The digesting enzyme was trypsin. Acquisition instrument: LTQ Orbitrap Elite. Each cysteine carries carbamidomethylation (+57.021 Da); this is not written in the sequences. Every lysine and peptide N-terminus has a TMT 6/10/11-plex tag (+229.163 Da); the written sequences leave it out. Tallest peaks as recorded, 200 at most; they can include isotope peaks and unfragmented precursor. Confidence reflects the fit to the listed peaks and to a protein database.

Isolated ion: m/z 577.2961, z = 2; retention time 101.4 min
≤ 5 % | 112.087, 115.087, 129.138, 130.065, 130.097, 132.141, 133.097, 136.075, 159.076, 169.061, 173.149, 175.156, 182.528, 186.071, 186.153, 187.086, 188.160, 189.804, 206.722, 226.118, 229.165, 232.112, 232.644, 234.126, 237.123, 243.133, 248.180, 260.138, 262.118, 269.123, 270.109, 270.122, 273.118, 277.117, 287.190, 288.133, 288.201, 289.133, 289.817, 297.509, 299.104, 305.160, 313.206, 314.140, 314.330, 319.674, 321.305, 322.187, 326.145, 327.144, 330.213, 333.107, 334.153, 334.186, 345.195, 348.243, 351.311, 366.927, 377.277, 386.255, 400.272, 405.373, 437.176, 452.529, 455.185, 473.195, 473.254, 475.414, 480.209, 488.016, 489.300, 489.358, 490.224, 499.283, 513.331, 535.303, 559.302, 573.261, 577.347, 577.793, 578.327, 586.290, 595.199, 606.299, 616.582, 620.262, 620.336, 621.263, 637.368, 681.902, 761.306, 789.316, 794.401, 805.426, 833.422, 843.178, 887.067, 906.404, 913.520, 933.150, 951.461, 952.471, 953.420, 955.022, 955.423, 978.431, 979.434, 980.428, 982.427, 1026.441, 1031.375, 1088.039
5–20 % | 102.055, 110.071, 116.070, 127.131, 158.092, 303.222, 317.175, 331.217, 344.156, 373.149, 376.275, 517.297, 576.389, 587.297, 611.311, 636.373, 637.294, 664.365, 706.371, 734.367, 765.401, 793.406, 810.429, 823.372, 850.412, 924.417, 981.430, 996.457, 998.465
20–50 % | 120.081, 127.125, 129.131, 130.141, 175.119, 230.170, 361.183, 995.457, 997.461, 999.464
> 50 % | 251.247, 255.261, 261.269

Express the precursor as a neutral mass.
1152.578 Da, which is the difference m/z − 1.00728 multiplied by 2.

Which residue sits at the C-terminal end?
Arginine (R)

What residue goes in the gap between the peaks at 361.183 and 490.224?
The gap comes to 129.041. The residue that fits is glutamate (E), residue mass 129.043.

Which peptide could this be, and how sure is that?
TWFEGER (confidence 0.90)

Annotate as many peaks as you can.
  175.119 y1 +R
  361.183 y3 +GE
  490.224 y4 +E
  637.294 y5 +F
  823.372 y6 +W
  331.217 b1 +T
  517.297 b2 +W
  664.365 b3 +F
  793.406 b4 +E
  158.092 y1-NH3
  344.156 y3-NH3
  473.195 y4-NH3
  620.262 y5-NH3
  499.283 b2-H2O
  303.222 a1
  489.300 a2
  636.373 a3
  102.055 E immonium
  112.087 R-NH3 immonium
  120.081 F immonium
  230.170 cleaved tag
  127.125 reporter
  127.131 reporter
  129.131 reporter
  129.138 reporter
  130.141 reporter
  621.263 y5-NH3 M+1